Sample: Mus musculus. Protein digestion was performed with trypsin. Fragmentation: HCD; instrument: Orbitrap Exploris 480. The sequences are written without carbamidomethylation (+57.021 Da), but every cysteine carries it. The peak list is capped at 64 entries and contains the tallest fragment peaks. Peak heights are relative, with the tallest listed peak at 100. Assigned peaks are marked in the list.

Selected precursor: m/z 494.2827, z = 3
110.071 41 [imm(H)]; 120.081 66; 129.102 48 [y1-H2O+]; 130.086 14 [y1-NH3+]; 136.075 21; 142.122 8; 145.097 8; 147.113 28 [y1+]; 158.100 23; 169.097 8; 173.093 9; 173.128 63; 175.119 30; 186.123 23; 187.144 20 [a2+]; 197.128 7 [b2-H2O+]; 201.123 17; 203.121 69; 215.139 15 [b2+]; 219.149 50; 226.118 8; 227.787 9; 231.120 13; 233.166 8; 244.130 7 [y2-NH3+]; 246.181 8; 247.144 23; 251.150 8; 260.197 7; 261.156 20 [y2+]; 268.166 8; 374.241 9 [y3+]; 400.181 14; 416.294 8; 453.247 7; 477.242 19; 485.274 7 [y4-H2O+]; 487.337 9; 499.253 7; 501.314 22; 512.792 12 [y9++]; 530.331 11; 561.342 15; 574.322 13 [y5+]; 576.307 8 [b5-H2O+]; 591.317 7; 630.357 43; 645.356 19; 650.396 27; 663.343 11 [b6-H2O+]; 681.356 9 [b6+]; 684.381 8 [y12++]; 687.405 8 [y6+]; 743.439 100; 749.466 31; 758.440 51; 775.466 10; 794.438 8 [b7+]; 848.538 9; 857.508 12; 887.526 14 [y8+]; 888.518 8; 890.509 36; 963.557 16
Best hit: ITELHSIIAELNK, probability 99%
PTMs: none
Source protein: Mutated in colorectal cancers (Mcc, E9PWI3)
Protein positions: 257-269
Species: Mus musculus
Measured neutral mass: 1479.826 Da
Residues the ladder does not order: E3-L4, A9-E10
Apparently also in the isolation window: TVTAM[Oxidation]DVVYALKR [z=3] - y1+ 175.12, b2+ 201.12, y4+ 487.34, y5+ 650.40, y6+ 749.47, y7+ 848.54, y8+ 963.56